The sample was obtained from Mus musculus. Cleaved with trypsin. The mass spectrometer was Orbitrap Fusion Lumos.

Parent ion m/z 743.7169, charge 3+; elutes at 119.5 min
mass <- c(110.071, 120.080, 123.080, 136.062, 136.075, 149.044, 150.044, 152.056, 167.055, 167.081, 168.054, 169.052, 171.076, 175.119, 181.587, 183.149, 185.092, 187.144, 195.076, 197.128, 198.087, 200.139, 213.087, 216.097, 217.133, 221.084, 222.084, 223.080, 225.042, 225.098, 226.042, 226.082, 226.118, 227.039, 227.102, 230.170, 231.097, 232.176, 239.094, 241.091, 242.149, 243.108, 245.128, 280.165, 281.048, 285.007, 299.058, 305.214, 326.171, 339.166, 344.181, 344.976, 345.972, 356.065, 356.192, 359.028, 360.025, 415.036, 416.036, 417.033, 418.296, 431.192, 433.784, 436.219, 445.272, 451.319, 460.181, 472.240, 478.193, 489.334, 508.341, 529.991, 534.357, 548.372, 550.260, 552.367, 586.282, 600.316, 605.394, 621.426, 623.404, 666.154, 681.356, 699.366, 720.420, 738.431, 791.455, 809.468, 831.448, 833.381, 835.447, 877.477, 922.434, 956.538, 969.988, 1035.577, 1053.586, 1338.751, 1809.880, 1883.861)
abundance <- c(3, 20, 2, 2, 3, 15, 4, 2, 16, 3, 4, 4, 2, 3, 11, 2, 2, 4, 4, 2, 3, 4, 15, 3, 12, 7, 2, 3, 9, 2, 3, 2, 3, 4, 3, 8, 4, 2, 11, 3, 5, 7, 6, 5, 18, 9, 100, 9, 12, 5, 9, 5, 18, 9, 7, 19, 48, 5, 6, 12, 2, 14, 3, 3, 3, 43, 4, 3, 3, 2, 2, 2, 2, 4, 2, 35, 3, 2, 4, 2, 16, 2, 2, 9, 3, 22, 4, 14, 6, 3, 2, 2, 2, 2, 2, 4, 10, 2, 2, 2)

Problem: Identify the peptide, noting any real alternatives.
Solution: (ac)-STIQNLQSFDPFADATK(tmtpro) - 0.99

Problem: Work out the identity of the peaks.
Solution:
- immonium F, 120.080
- b2-H2O+, 213.087
- b2+, 231.097
- intact tag, 305.214
- b3-H2O+, 326.171
- b3+, 344.181
- int(IQN), 356.192
- int(DPFA), 431.192
- y1+, 451.319
- b4+, 472.240
- int(QSFD), 478.193
- y2-H2O+, 534.357
- y2+, 552.367
- b5+, 586.282
- y3-H2O+, 605.394
- y3+, 623.404
- b6-H2O+, 681.356
- b6+, 699.366
- y4-H2O+, 720.420
- y4+, 738.431
- y5-H2O+, 791.455
- y5+, 809.468
- y6+, 956.538
- y7-H2O+, 1035.577
- y7+, 1053.586

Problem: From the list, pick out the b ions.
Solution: b2, b3, b4, b5 and b6.

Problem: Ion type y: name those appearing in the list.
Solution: y1, y2, y3, y4, y5, y6 and y7.